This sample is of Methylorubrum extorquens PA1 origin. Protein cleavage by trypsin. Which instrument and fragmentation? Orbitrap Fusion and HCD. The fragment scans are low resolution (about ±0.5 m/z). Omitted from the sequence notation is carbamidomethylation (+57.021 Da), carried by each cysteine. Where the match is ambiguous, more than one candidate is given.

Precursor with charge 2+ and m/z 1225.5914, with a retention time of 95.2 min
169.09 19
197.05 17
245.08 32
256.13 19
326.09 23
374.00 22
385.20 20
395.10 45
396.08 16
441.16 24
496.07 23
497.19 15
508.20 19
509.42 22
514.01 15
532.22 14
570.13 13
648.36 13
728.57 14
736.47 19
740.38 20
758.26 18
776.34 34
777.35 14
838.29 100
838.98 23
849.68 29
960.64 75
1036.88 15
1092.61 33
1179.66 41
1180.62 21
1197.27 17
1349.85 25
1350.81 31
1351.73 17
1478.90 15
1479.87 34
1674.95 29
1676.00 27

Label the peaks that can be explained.
256.13 [b3-H2O], 385.20 [b4-H2O], 395.10 [y3], 396.08 [y3 13C], 508.20 [y4], 532.22 [b5], 736.47 [y6], 758.26 [b7-H2O], 776.34 [b7], 777.35 [b7 13C], 838.29 [y16++], 849.68 [y7], 1092.61 [y10], 1179.66 [y11], 1180.62 [y11 13C], 1197.27 [y22++], 1349.85 [y13], 1478.90 [y14], 1674.95 [y16], 1676.00 [y16 13C]

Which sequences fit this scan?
{"GTDEEPFPVEGLSGGEIEVLGYR": "99%"}

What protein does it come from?
Acyl-CoA dehydrogenase family protein (KEC54_12600, A0AAX3WN27), residues 364 to 386 (shared; other genes: 1).

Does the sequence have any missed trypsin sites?
No missed sites.

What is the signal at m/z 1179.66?
m/z: 1179.66 | Ion: y11 | Description: the last 11 residues (SGGEIEVLGYR), charge 1+